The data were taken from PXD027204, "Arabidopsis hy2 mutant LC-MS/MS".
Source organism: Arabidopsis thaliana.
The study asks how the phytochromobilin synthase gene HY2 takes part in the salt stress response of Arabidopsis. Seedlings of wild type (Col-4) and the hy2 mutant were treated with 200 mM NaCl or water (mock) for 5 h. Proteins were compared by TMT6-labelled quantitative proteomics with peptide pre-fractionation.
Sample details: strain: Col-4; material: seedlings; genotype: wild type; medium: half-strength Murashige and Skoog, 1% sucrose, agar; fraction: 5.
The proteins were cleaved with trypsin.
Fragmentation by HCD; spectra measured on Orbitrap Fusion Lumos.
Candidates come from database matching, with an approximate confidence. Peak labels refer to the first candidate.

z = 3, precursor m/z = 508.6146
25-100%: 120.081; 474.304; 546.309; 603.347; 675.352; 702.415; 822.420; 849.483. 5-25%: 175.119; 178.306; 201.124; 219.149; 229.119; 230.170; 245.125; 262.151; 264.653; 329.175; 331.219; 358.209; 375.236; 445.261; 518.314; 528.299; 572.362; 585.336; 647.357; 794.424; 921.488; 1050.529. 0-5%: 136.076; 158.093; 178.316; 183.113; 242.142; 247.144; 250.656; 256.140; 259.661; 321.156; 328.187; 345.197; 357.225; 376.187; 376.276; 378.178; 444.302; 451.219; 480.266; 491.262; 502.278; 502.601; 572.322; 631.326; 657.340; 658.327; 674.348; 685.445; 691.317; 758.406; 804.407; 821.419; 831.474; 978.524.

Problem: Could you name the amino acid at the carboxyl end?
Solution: R, that is, arginine.

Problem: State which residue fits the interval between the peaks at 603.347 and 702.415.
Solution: Between the peaks lies a gap of 99.068, matching valine (V), for which the residue mass is 99.068.

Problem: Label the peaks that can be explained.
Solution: 175.12: y1 +R, 262.15: y2 +S, 375.24: y3 +L, 474.30: y4 +V, 603.35: y5 +E, 702.42: y6 +V, 849.48: y7 +F, 978.52: y8 +E, 331.22: b1 +[TMT6plex]-T, 445.26: b2 +N, 546.31: b3 +T, 675.35: b4 +E, 822.42: b5 +F, 921.49: b6 +V, 1050.53: b7 +E, 158.09: y1-NH3, 245.13: y2-NH3, 357.23: y3-H2O, 358.21: y3-NH3, 585.34: y5-H2O, 831.47: y7-H2O, 528.30: b3-H2O, 657.34: b4-H2O, 658.33: b4-NH3, 804.41: b5-H2O, 518.31: a3, 647.36: a4, 794.42: a5, 183.11: internal LS-H2O, 201.12: internal LS, 219.15: internal FV-CO, 229.12: internal VE, 247.14: internal FV, 328.19: internal VEV, 376.19: internal EFV, 120.08: immonium F, 230.17: intact tag

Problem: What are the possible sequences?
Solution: [TMT6plex]-TNTEFVEVLSR
Confidence: 99%
Next best: -

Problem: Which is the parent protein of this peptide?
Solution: Diaminopimelate epimerase, chloroplastic (DAPF, Q9LFG2), residues 277 to 287 (not unique: other genes encoding it, 3).

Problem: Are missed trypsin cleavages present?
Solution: No missed cleavages.